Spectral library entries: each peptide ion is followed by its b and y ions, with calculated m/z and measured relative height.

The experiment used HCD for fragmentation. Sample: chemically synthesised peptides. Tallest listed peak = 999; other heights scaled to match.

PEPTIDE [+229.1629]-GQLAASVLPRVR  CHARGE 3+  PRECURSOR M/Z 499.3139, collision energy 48
175.119 = 300 [y1]
264.174 = 70 [y4++]
274.187 = 90 [y2]
287.192 = 190 [b1]
320.716 = 30 [y5++]
413.767 = 20 [y7++]
415.250 = 999 [b2]
449.285 = 50 [y8++]
484.804 = 20 [y9++]
527.341 = 170 [y4]
528.334 = 619 [b3]
541.346 = 10 [y10++]
599.371 = 440 [b4]
640.425 = 40 [y5]
670.409 = 280 [b5]
757.441 = 140 [b6]
826.526 = 20 [y7]
856.509 = 30 [b7]
897.563 = 20 [y8]
968.600 = 30 [y9]
969.593 = 20 [b8]

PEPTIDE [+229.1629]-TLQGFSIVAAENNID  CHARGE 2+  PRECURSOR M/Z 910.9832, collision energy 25
247.129 = 80 [y2]
444.302 = 140 [b2]
475.215 = 120 [y4]
572.361 = 210 [b3]
675.294 = 110 [y6]
746.332 = 120 [y7]
776.450 = 250 [b5]
863.482 = 260 [b6]
976.567 = 699 [b7]
1075.635 = 999 [b8]
1146.672 = 669 [b9]
1217.709 = 470 [b10]
1346.752 = 280 [b11]

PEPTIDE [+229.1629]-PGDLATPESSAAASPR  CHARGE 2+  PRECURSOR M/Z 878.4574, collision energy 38
175.119 = 70 [y1]
272.172 = 160 [y2]
327.223 = 10 [b1]
359.204 = 50 [y3]
384.244 = 70 [b2]
430.241 = 50 [y4]
499.271 = 999 [b3]
501.278 = 40 [y5]
572.315 = 40 [y6]
612.355 = 200 [b4]
659.347 = 30 [y7]
683.393 = 240 [b5]
715.350 = 10 [y15++]
746.379 = 180 [y8]
784.440 = 400 [b6]
875.422 = 20 [y9]
972.474 = 250 [y10]
1010.536 = 50 [b8]
1073.522 = 90 [y11]
1097.568 = 10 [b9]
1144.559 = 100 [y12]
1184.600 = 20 [b10]
1255.637 = 20 [b11]
1257.643 = 290 [y13]
1326.674 = 30 [b12]
1372.670 = 20 [y14]
1397.711 = 20 [b13]
1429.692 = 20 [y15]
1581.796 = 30 [b15]

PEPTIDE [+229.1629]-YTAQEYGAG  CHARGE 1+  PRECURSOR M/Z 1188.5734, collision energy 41
147.076 = 10 [y2]
204.098 = 10 [y3]
367.161 = 10 [y4]
393.234 = 999 [b1]
494.281 = 969 [b2]
565.318 = 559 [b3]
693.377 = 470 [b4]
822.419 = 170 [b5]
985.483 = 20 [b6]
1042.504 = 10 [b7]

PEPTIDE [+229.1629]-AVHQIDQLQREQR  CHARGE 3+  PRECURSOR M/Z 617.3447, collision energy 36
175.119 = 380 [y1]
269.171 = 100 [b3++]
294.664 = 20 [y4++]
301.207 = 200 [b1]
303.178 = 629 [y2]
333.200 = 549 [b4++]
358.694 = 10 [y5++]
389.742 = 90 [b5++]
400.276 = 310 [b2]
415.236 = 20 [y6++]
432.220 = 70 [y3]
447.256 = 240 [b6++]
479.265 = 999 [y7++]
511.285 = 190 [b7++]
536.778 = 30 [y8++]
537.335 = 430 [b3]
567.827 = 50 [b8++]
588.321 = 20 [y4]
593.320 = 60 [y9++]
631.856 = 20 [b9++]
657.350 = 90 [y10++]
665.393 = 160 [b4]
709.907 = 140 [b10++]
716.380 = 20 [y5]
725.879 = 180 [y11++]
774.428 = 320 [b11++]
775.413 = 200 [y12++]
778.477 = 50 [b5]
829.464 = 30 [y6]
838.458 = 220 [b12++]
893.504 = 450 [b6]
957.522 = 110 [y7]
1021.563 = 30 [b7]
1072.549 = 30 [y8]
1134.647 = 20 [b8]
1185.633 = 20 [y9]
1313.692 = 10 [y10]

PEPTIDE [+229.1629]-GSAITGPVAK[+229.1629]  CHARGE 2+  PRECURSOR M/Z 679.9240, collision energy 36
287.192 = 170 [b1]
374.224 = 290 [b2]
376.276 = 549 [y1]
445.261 = 839 [b3]
447.313 = 539 [y2]
546.381 = 20 [y3]
558.345 = 919 [b4]
643.434 = 579 [y4]
659.393 = 599 [b5]
700.456 = 869 [y5]
716.414 = 529 [b6]
801.503 = 999 [y6]
813.467 = 60 [b7]
912.535 = 330 [b8]
914.587 = 220 [y7]
983.572 = 290 [b9]
985.624 = 150 [y8]
1072.656 = 120 [y9]

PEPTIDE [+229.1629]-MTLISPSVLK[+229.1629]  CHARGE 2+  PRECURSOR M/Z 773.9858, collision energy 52
361.211 = 969 [b1]
376.276 = 340 [y1]
462.258 = 999 [b2]
489.360 = 140 [y2]
575.342 = 340 [b3]
588.428 = 30 [y3]
675.460 = 10 [y4]
688.427 = 90 [b4]
772.513 = 30 [y5]
775.459 = 40 [b5]
859.545 = 10 [y6]

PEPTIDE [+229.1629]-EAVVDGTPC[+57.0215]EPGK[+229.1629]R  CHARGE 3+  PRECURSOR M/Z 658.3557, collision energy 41
175.119 = 280 [y1]
343.729 = 999 [y4++]
359.213 = 420 [b1]
430.250 = 579 [b2]
488.266 = 30 [y6++]
529.318 = 799 [b3]
536.792 = 539 [y7++]
587.316 = 30 [y8++]
615.827 = 649 [y9++]
628.387 = 310 [b4]
673.340 = 100 [y10++]
686.451 = 370 [y4]
722.874 = 130 [y11++]
743.414 = 659 [b5]
772.409 = 70 [y12++]
800.435 = 290 [b6]
807.927 = 110 [y13++]
815.494 = 20 [y5]
901.483 = 320 [b7]
975.524 = 70 [y6]
1072.577 = 380 [y7]
1230.646 = 150 [y9]
1287.609 = 60 [b10]
1345.673 = 150 [y10]
1444.742 = 70 [y11]

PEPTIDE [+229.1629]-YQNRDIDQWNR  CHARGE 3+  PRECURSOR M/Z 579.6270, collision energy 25
175.119 = 100 [y1]
453.735 = 100 [b5++]
567.791 = 999 [b7++]
603.300 = 500 [y4]
631.820 = 100 [b8++]
781.881 = 200 [b10++]

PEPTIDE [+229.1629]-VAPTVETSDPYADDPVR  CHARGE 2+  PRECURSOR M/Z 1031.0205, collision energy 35
175.119 = 190 [y1]
274.187 = 10 [y2]
329.239 = 430 [b1]
371.240 = 999 [y3]
400.276 = 390 [b2]
486.267 = 170 [y4]
497.328 = 20 [b3]
598.376 = 70 [b4]
601.294 = 10 [y5]
697.445 = 50 [b5]
826.487 = 90 [b6]
927.535 = 30 [b7]
932.447 = 719 [y8]
1129.594 = 210 [b9]
1134.506 = 30 [y10]
1235.554 = 30 [y11]
1364.596 = 20 [y12]
1389.710 = 10 [b11]
1564.713 = 20 [y14]
1661.765 = 80 [y15]
1690.801 = 50 [b14]
1732.802 = 40 [y16]

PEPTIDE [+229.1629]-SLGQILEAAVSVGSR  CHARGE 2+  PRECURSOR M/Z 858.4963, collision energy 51
175.119 = 350 [y1]
262.151 = 40 [y2]
317.202 = 609 [b1]
319.172 = 70 [y3]
418.241 = 70 [y4]
430.286 = 230 [b2]
487.308 = 370 [b3]
505.273 = 60 [y5]
604.341 = 30 [y6]
615.366 = 999 [b4]
675.378 = 30 [y7]
728.450 = 470 [b5]
746.416 = 90 [y8]
841.534 = 120 [b6]
875.458 = 20 [y9]
970.577 = 90 [b7]
988.542 = 20 [y10]
1041.614 = 40 [b8]
1101.626 = 10 [y11]
1112.651 = 10 [b9]

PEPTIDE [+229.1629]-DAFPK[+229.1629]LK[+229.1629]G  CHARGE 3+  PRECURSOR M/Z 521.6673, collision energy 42
345.197 = 959 [b1]
416.234 = 939 [b2]
433.297 = 400 [y2]
452.323 = 30 [y4++]
500.850 = 999 [y5++]
509.310 = 200 [b5++]
546.381 = 410 [y3]
563.303 = 899 [b3]
565.852 = 130 [b6++]
574.384 = 320 [y6++]
609.902 = 519 [y7++]
660.355 = 30 [b4]
903.639 = 30 [y4]
1000.692 = 170 [y5]
1017.613 = 20 [b5]